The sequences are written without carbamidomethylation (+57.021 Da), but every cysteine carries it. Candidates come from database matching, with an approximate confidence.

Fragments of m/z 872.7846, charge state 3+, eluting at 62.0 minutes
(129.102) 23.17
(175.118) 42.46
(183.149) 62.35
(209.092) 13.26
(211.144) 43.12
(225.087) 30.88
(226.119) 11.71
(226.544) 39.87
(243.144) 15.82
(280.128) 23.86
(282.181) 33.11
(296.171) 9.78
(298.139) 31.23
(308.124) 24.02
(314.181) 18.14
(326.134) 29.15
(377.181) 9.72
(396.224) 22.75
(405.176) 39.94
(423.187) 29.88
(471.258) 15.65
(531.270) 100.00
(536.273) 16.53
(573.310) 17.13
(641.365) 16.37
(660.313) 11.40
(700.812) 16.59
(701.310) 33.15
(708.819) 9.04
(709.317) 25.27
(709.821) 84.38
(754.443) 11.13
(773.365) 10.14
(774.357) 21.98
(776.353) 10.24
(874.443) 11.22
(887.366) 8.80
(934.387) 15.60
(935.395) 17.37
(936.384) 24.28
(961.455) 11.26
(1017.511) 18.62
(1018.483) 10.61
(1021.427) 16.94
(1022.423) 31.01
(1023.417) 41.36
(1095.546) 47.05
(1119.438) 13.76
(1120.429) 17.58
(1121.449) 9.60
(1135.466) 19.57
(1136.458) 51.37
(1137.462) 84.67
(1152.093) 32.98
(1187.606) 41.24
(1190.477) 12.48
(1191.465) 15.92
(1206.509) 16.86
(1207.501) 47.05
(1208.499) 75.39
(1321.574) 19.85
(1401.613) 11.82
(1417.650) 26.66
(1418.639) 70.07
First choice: NKAIGVILFDREEIGSEGDAGAQAR (prob. 0.90)
Chemical formula: C111H182N34O39 | Theoretical neutral mass: 2615.3303 Da | Precursor mass error: +0.6 ppm | Share of listed intensity explained: 15% | Bonds covered: 7 of 24 | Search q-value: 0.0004 | From protein: M18 family aminopeptidase (Ferpe_0782, H9UBK6) | Position in protein: 264-288 | Protein's organism: Fervidobacterium pennivorans
Peak annotations:
175.118 y1
226.119 b2-17
243.144 b2
296.171 b3-18
314.181 b3
573.310 y6
773.365 y15(2+)
1017.511 y19(2+)
1095.546 y21(2+)
1152.093 y22(2+)
1187.606 y23(2+)

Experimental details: The sample was taken from Fervidobacterium pennivorans DSM 9078. Conditions of this sample: strain: DSM 9078; genome: CP003260. Enzyme: trypsin. The instrument in this experiment was Orbitrap Exploris 480.